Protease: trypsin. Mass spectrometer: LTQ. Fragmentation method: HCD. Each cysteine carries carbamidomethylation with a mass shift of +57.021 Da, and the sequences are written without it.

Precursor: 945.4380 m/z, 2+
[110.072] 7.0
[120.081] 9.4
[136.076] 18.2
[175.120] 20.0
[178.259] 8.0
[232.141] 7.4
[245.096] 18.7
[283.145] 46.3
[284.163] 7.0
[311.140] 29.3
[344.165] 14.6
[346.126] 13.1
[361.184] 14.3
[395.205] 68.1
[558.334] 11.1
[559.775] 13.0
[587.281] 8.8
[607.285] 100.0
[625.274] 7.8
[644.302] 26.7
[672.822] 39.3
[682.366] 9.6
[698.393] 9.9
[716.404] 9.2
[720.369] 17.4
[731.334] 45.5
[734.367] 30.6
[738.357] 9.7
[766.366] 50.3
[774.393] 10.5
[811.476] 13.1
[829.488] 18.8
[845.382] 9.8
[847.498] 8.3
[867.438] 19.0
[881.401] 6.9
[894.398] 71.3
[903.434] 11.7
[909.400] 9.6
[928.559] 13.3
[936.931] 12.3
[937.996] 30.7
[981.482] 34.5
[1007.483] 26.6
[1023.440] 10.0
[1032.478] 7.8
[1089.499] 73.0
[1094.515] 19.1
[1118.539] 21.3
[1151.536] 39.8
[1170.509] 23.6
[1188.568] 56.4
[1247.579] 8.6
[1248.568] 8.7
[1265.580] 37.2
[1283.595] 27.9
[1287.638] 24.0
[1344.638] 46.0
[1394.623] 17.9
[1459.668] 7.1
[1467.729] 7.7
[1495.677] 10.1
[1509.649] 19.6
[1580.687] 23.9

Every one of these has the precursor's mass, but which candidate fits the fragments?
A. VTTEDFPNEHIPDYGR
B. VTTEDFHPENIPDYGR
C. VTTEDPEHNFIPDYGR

C = VTTEDPEHNFIPDYGR. The b and y ions that match come to 12 for A, 12 for B and 19 for C.

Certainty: secure
Ion assignments:
110.07	immonium H
120.08	immonium F
136.08	immonium Y
175.12	y1+
232.14	y2+
284.16	b3-H2O+
346.13	int. TED
395.21	y3+
559.78	y9++
607.29	y5+
625.27	int. PEHNF
672.82	y11++
720.37	y6+
738.36	int. PEHNFI
845.38	y14++
867.44	y7+
881.40	a8+
909.40	b8+
936.93	precursor-NH3++
981.48	y8+
1023.44	b9+
1118.54	y9+
1170.51	b10+
1247.58	y10+
1265.58	b11-H2O+
1283.60	b11+
1344.64	y11+
1459.67	y12+
1495.68	b13+
Likely co-fragmented peptide: YFADENGSIYSGPEGER, 2+, precursor 945.91. Ions: b2+ 311.14, y3+ 361.18, y5+ 587.28, y6+ 644.30, y7+ 731.33, y8+ 894.40, y9+ 1007.48, y10+ 1094.52, y11+ 1151.54, y13+ 1394.62, y14+ 1509.65, y15+ 1580.69